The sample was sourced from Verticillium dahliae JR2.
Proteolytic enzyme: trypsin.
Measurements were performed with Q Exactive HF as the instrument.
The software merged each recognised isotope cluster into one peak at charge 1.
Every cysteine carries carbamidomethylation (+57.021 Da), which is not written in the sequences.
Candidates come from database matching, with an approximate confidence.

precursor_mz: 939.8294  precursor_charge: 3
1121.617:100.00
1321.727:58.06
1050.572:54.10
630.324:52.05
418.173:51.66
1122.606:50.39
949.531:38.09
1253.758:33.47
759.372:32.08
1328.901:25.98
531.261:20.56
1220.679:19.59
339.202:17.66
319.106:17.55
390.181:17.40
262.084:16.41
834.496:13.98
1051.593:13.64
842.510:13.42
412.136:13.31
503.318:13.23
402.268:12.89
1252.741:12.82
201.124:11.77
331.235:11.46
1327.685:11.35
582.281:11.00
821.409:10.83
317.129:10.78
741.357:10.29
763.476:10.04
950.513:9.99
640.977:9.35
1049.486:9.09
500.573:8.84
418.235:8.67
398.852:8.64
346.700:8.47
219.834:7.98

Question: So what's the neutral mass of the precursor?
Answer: 2816.466 Da, where the mass equals 3 times (m/z − 1.00728).

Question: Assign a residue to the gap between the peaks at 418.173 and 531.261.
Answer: Spacing 113.088 -> leucine or isoleucine (L/I), residue mass 113.084.

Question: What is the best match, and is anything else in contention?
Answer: TCGVIVEPIQGEGGVTVATDAFLTALAK
Estimated confidence: near certain, 99%

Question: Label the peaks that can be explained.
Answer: 1121.617 -> y11 | 1321.727 -> y13 | 1050.572 -> y10 | 630.324 -> b6 | 418.173 -> b4 | 949.531 -> y9 | 759.372 -> b7 | 531.261 -> b5 | 1220.679 -> y12 | 339.202 -> internal PIQ | 319.106 -> b3 | 390.181 -> a4 | 262.084 -> b2 | 834.496 -> y8 | 503.318 -> y5 | 402.268 -> y4 | 201.124 -> y2-NH3 | 331.235 -> y3 | 582.281 -> internal PIQGEG | 317.129 -> internal CGV | 741.357 -> b7-H2O | 763.476 -> y7

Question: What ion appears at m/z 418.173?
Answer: Peak at m/z 418.173, assigned b4: the first 4 residues (TCGV), charge 1+.

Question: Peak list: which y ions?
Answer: y3, y4, y5, y7, y8, y9, y10, y11, y12 and y13.

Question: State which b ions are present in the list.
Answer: b2, b3, b4, b5, b6 and b7.

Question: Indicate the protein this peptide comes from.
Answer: acetylornithine transaminase (BJF96_g3905, A0AA45AMX7), residues 238 to 265 (other genes whose proteins hold it: 1).